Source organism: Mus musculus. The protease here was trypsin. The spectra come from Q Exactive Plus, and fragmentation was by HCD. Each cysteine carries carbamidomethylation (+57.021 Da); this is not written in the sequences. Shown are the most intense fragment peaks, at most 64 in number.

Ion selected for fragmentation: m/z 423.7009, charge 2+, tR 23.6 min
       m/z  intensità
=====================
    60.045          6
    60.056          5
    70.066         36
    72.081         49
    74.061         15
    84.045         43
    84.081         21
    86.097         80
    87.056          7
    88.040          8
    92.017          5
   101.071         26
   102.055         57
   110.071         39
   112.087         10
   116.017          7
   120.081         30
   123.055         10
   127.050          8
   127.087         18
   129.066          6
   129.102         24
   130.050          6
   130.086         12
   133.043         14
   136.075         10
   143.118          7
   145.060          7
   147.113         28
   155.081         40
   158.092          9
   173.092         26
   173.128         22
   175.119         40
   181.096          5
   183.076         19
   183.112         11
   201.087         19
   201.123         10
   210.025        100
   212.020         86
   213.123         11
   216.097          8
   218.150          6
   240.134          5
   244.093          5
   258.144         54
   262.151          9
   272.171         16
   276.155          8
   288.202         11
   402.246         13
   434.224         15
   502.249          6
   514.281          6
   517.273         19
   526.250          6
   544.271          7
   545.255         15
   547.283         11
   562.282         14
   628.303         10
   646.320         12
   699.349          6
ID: EAEDNLR [good]
Modified residues: none; Intensity explained: 31%; Bonds covered: 5 of 6; Precursor neutral mass: 845.387 Da; Order not fixed by the main ion series: E1-A2
Annotation: 84.045 -> imm E-H2O, 86.097 -> imm L/I, 87.056 -> imm N, 88.040 -> imm D, 102.055 -> a1+, 112.087 -> imm R-NH3, 158.092 -> y1-NH3+, 173.092 -> a2+, 175.119 -> y1+, 183.076 -> b2-H2O+, 201.087 -> b2+, 288.202 -> y2+, 402.246 -> y3+, 517.273 -> y4+, 628.303 -> y5-H2O+, 646.320 -> y5+